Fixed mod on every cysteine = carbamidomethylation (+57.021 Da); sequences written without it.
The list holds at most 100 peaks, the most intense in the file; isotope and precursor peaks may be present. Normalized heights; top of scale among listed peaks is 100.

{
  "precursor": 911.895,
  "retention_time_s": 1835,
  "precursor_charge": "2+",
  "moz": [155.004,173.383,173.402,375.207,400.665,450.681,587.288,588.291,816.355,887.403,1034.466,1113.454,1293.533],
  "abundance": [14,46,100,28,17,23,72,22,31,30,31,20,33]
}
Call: ISDSQEEFANDPDPMK, probability 0.90
Modifications: none; Chemical formula: C76H115N19O31S; Explained intensity: 46%; Taxon: Ferrimicrobium acidiphilum; Precursor neutral mass: 1821.775 Da; Order not shown by the fragments: I1-E7, N10-D11, P12-D13, P14-K16
Peak assignments: y5 587.288; y7 816.355; y9 1034.466; y8 887.403; y3 375.207; y5 iso1 588.291

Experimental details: Material from Ferrimicrobium acidiphilum DSM 19497 was analysed. Conditions of this sample: run type: fraction series; strain: DSM 19497; material: cells; fraction: basic reverse phase fraction 02. Peptides were generated by digestion with trypsin. MS2 spectra: HCD, acquired on Orbitrap Fusion.